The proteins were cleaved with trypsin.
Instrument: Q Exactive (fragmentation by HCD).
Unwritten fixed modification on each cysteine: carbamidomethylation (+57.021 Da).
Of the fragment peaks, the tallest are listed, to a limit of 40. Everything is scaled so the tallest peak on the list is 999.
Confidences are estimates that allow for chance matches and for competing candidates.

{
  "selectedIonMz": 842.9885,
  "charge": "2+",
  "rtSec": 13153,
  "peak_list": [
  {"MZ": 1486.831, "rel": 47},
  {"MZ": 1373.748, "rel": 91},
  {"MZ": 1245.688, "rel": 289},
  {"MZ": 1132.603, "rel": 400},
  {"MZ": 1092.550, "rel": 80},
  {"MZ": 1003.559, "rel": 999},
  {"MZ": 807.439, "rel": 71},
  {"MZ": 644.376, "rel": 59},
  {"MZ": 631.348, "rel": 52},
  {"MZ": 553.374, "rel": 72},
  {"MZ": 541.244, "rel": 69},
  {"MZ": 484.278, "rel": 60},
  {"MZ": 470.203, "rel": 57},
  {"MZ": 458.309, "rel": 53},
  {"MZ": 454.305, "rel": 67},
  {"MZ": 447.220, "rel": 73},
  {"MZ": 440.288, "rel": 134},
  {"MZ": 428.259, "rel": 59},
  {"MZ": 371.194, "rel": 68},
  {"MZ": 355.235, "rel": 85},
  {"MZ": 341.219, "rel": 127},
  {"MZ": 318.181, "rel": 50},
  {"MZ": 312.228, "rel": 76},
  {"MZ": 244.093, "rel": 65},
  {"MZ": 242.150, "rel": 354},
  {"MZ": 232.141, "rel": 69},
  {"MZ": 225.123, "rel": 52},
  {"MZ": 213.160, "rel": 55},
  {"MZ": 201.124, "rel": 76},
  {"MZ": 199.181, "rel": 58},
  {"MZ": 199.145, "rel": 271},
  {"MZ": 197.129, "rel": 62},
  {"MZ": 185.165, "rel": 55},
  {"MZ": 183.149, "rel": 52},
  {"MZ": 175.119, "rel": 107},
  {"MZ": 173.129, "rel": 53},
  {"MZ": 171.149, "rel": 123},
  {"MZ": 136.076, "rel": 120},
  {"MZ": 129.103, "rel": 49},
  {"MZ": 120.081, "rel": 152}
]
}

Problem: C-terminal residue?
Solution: Arginine, symbol R.

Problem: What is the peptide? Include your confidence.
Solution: VVLQLEPVYADLLGR - almost certain, 99%

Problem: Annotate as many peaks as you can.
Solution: imm Y (136.076), a2 (171.149), y1 (175.119), int VL-CO (185.165), int PV (197.129), b2 (199.145), int VL (213.160), y2 (232.141), int LQ (242.150), b3 (312.228), int VLQ (341.219), int LQL (355.235), int QLE (371.194), b4 (440.288), int VLQL (454.305), y4 (458.309), int LQLE (484.278), b5 (553.374), y6 (644.376), y7 (807.439), y9 (1003.559), y10 (1132.603), y11 (1245.688), y12 (1373.748), y13 (1486.831)

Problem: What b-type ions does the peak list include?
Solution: b2, b3, b4 and b5.

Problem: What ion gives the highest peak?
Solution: m/z 1003.559 represents y9, namely the last 9 residues (PVYADLLGR), charge 1+.